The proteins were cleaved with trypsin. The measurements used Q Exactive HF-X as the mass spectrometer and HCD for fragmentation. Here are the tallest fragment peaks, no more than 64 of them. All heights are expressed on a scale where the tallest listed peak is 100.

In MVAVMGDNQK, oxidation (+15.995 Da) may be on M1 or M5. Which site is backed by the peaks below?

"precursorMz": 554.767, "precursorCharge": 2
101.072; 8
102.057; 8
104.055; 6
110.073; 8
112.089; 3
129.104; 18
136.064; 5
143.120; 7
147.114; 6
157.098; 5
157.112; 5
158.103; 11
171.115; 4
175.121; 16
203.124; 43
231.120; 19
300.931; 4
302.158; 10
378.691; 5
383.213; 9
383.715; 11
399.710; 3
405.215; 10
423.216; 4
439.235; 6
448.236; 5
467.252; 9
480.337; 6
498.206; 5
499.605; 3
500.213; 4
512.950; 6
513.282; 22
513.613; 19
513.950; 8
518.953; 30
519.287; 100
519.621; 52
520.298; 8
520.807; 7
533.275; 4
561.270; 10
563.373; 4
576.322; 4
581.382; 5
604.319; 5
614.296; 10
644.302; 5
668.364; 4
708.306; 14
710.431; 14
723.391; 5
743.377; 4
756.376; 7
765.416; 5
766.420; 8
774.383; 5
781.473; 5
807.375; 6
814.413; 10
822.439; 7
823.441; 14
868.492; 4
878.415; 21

Answer: M5 (MVAVM(ox)GDNQK). Fits M5, not M1: b2 at 231.120, y6 at 708.306 and y8 at 878.415.

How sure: 99%
Ion assignments: 101.07 (imm(Q)), 104.06 (imm(M)), 129.10 (y1-H2O), 147.11 (y1), 203.12 (a2), 231.12 (b2), 302.16 (b3), 383.21 (b4-H2O), 561.27 (y5), 708.31 (y6), 743.38 (y7-CH4SO), 807.38 (y7), 814.41 (y8-CH4SO), 878.42 (y8)